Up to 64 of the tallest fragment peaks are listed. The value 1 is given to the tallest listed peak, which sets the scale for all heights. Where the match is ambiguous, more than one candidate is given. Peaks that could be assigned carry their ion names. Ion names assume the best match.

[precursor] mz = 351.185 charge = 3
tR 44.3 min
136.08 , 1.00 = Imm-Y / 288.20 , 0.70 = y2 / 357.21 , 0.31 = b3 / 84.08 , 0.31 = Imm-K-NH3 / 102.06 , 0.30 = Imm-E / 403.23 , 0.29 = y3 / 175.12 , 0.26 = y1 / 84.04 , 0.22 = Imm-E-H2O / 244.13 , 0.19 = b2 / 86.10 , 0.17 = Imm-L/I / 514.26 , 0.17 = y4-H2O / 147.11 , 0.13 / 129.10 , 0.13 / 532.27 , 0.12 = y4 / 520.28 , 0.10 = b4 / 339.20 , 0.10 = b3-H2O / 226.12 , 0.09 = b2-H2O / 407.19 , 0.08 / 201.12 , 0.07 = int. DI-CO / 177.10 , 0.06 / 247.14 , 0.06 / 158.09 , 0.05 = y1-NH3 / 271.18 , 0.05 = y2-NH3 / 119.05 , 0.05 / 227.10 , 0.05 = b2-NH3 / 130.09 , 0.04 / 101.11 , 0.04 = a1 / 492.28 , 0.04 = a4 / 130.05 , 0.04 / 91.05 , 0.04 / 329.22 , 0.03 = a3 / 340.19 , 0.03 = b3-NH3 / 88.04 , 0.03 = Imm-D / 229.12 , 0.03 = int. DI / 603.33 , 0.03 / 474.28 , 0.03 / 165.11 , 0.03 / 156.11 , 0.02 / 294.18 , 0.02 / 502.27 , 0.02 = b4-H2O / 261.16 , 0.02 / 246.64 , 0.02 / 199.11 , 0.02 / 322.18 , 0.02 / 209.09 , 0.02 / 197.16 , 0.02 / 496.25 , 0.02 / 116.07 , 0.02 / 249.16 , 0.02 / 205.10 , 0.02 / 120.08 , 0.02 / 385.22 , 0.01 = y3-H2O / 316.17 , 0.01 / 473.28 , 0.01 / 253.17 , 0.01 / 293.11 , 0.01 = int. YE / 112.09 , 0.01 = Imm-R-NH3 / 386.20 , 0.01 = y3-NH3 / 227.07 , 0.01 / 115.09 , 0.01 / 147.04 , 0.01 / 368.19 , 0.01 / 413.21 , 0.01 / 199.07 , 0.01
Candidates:
- KDIYEDLR: 0.99
Formula: C46H74N12O16
Theoretical neutral mass: 1050.5346 Da
Matched intensity: 82%
Backbone bonds with an ion: 6 of 7
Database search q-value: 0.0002
Protein: Chaperonin GroEL (groL, D8DZI6)
Location: 482-489
Organism: Segatella baroniae
Neutral mass: 1050.533 Da
Residues whose order the peaks leave open: K1-D2

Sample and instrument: The analysed material came from Segatella baroniae B14. Conditions of this sample: strain: B14; material: cells; medium: M2-B. The protein sample was treated with trypsin for digestion. Fragmentation by HCD; spectra measured on Q Exactive HF.